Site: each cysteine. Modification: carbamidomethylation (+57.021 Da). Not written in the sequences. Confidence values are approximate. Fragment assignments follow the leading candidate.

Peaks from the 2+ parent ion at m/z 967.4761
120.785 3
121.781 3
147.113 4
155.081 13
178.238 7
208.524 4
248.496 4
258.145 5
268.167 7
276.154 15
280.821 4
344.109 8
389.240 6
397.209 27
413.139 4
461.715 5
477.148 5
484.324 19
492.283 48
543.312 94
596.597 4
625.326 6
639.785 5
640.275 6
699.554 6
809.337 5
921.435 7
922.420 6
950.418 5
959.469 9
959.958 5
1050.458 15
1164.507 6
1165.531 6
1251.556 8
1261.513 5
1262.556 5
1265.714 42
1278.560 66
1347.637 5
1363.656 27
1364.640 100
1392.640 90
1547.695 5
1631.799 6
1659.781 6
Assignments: 147.113: y1+, 258.145: y2-H2O+, 268.167: int LPG, 276.154: y2+, 389.240: y3+, 397.209: int PGIE, 543.312: y5+, 639.785: b11++, 921.435: b8+, 1050.458: b9+, 1164.507: b10+, 1261.513: b11-NH3+, 1278.560: b11+
Interpretation: RFSCGEAIENNLPGIEK - secure
Calculated monoisotopic mass: 1932.9364 Da | Share of listed intensity explained: 35% | Backbone bonds with an ion: 8 of 16 | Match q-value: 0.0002 | From protein: Elongation factor Ts, mitochondrial (LOC113493195, A0A7E5VEY4) | Order not shown by the fragments: R1-I8, P13-G14

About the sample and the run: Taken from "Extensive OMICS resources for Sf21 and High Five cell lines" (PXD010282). Organisms in this study: Spodoptera frugiperda and Trichoplusia ni. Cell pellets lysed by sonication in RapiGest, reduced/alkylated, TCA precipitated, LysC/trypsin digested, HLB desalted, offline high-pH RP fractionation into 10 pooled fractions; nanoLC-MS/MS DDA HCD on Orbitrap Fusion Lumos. Sample conditions: strain: High Five; material: cells; extract: tryptic peptides, high pH reversed-phase prefractionated; method: MaxQuant Andromeda peak list, HCD FTMS. Peptides were produced with trypsin as the protease. Peaks come from MaxQuant's processed lists, in which most multiply charged fragments are given as 1+.